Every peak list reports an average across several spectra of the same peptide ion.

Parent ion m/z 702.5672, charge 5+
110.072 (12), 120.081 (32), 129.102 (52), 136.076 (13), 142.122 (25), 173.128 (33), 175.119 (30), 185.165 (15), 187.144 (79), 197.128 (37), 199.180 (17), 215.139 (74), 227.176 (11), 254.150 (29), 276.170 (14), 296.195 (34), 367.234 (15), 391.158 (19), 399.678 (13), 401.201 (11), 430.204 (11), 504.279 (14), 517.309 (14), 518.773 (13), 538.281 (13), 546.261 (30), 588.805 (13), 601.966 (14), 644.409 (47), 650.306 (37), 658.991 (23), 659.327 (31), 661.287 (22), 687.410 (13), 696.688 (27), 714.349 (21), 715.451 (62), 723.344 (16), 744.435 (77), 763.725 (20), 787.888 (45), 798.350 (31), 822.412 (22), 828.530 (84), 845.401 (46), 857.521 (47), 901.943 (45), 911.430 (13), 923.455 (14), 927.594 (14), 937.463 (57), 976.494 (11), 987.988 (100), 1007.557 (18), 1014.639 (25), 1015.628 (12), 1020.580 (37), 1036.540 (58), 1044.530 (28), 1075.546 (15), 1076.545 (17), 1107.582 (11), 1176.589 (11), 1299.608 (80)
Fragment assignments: y1 at 175.119, y4 at 546.261, y5 at 661.287, y6 at 798.350, y6(2+) at 399.678, y7 at 911.430, y10 at 1299.608, y10(2+) at 650.306, y11(2+) at 714.349, y12(2+) at 787.888, y13(2+) at 845.401, y14(2+) at 901.943, y15(2+) at 937.463, y16(2+) at 987.988, y16(3+) at 658.991, y17(2+) at 1044.530, y17(3+) at 696.688, b2 at 215.139, b2-H2O at 197.128, b3-H2O at 296.195, a2 at 187.144, int LL-CO at 199.180, int LL at 227.176, int FK at 276.170, int TALD at 401.201, int LDFK at 504.279, imm H at 110.072, imm F at 120.081, imm Y at 136.076, y16(3+)+i at 659.327
Proposed peptide: ITVLVGHDSN[+0.9840]IASLLTALDFKPYQLHDQNER (confidence 90%)
Mods: deamidation on N10
Formula: C156H246N42O50
Monoisotopic mass: 3507.7998 Da
Share of listed intensity explained: 53%
Backbone bonds with an ion: 14 of 30
Species: Escherichia coli
Stretches of unproven order: I1-T2, V3-L14, P22-Q24, Q28-E30

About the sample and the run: This one is from Escherichia coli. The technique used to fragment the peptides was HCD.